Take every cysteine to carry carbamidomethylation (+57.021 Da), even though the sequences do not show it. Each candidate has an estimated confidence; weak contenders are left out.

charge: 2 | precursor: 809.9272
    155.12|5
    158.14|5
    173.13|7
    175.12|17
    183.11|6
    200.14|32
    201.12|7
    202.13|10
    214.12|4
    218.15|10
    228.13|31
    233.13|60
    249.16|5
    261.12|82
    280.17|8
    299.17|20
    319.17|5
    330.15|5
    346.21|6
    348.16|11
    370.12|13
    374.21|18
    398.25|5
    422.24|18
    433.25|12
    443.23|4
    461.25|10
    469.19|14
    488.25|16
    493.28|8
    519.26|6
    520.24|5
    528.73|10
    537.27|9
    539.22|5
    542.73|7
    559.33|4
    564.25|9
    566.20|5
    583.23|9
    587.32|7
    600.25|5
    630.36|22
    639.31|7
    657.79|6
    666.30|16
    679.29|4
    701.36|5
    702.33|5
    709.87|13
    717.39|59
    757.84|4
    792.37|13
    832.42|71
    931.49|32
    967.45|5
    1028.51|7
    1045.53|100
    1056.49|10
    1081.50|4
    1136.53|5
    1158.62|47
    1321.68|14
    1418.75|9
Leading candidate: LSPYINVDSPSATVR
Assignment confidence: 99%
Lower-ranked matches: n/a
Formula: C71H115N19O24
Theoretical neutral mass: 1617.8362 Da
Intensity explained: 69%
Backbone bonds with an ion: 9 of 14
Order not shown by the fragments: L1-S2, P10-V14
Ions assigned:
  173.13 a2
  175.12 y1
  183.11 b2-H2O
  200.14 internal IN-CO
  201.12 b2
  214.12 internal NV
  228.13 internal IN
  233.13 internal PY-CO
  261.12 internal PY
  280.17 b3-H2O
  330.15 internal SPY-H2O
  348.16 internal SPY
  374.21 internal PYI
  443.23 b4-H2O
  488.25 internal PYIN
  587.32 internal PYINV
  630.36 y6
  709.87 y13 2+
  717.39 y7
  832.42 y8
  931.49 y9
  1028.51 y10-NH3
  1045.53 y10
  1158.62 y11
  1321.68 y12
  1418.75 y13

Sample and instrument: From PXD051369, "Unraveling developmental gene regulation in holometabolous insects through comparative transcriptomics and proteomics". Taxonomy: Bombyx mori. Experimental condition: material: whole animal; time: pupa, day 3 post-pupation; stage: pupa. Proteolysis was carried out with trypsin. MS/MS on Orbitrap Exploris 480, fragmentation by HCD.